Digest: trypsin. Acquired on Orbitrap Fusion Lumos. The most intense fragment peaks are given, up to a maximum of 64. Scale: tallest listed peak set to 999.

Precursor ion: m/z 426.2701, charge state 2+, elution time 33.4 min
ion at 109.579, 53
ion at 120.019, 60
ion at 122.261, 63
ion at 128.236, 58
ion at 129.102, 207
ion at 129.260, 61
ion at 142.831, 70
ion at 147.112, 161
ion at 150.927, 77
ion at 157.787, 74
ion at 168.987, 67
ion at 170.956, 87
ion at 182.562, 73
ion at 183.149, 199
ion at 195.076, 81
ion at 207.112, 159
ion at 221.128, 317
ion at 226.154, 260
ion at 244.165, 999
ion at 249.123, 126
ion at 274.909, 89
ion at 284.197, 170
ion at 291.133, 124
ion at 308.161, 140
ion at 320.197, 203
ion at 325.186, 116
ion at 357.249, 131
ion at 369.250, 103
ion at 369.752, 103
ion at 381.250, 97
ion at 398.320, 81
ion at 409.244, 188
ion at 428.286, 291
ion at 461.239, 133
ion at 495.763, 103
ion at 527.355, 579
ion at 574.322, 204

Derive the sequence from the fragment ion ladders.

Converting the precursor at m/z 426.2701 (2+) to neutral mass gives 850.526 Da.

Stepping through the y ions from the C-terminus, beginning from water plus a proton (19.018):
y1 147.112: +128.094 = K
y2 244.165: +97.053 = P
y3 357.249: +113.084 = L/I
y4 428.286: +71.037 = A
y5 527.355: +99.069 = V
Final y -> MH+: 324.18 = a gap, left open

These steps get as far as [gap 324.18]VALPK, leaving the gaps open. Mass does not tell L from I, so L stands for either.

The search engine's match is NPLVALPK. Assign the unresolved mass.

Gap 324.18 -> NPL (324.180)
Its calculated mass is 850.528 Da, and the precursor gives 850.526.

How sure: 0.99
Fragment matches: 129.102 [y1-H2O]; 147.112 [y1]; 195.076 [b2-NH3]; 226.154 [y2-H2O]; 244.165 [y2]; 284.197 [internal-LVA]; 308.161 [b3-NH3]; 325.186 [b3]; 357.249 [y3]; 369.250 [y7(2+)]; 381.250 [internal-PLVA]; 428.286 [y4]; 527.355 [y5]